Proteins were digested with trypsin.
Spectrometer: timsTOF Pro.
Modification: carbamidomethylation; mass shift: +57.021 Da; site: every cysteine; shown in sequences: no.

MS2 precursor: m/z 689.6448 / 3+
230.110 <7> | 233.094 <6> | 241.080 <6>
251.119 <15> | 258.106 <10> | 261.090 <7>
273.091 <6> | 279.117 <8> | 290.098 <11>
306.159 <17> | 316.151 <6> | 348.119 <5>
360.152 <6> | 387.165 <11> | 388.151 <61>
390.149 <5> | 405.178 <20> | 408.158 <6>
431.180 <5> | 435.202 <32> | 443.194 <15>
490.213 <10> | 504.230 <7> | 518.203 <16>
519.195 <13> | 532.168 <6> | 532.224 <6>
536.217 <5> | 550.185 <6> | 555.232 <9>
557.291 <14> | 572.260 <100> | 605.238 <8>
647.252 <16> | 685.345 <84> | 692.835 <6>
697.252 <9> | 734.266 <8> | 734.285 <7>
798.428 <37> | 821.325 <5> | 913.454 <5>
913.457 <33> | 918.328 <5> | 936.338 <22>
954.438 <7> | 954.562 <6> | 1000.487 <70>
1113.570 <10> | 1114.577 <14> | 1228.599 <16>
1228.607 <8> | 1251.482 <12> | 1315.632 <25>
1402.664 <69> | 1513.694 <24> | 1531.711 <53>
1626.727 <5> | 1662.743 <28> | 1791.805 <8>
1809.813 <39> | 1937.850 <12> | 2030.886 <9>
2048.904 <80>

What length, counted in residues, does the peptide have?
The peptide has 17 residues.

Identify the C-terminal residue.
R = arginine.

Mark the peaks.
- y2 +MR, 306.159
- y3 +E, 435.202
- y4 +H, 572.260
- y5 +I, 685.345
- y6 +I, 798.428
- y7 +D, 913.457
- y8 +S, 1000.487
- y9 +L, 1113.570
- y9^2, 557.291
- y10 +D, 1228.599
- y11 +S, 1315.632
- y12 +S, 1402.664
- y13 +E, 1531.711
- y14 +M, 1662.743
- y15 +F, 1809.813
- b2 +QE, 258.106
- b3 +F, 405.178
- b4 +M, 536.217
- y4-NH3, 555.232
- y12-H2O^2, 692.835
- y13-H2O, 1513.694
- y15-H2O, 1791.805
- b2-NH3, 241.080
- b3-H2O, 387.165
- b3-NH3, 388.151
- b4-H2O, 518.203
- b4-NH3, 519.195
- b5-H2O, 647.252
- b6-H2O, 734.285
- b8-H2O, 936.338
- b11-H2O, 1251.482
- int. ME-CO, 233.094
- int. FM-CO, 251.119
- int. ME, 261.090
- int. FM, 279.117
- int. SSD, 290.098
- int. SDL, 316.151
- int. MES, 348.119
- int. EFM-H2O, 390.149
- int. EFM, 408.158
- int. DLSD, 431.180
- y9 13C, 1114.577

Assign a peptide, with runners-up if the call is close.
#1 QEFMESSDLSDIIHEMR: 99%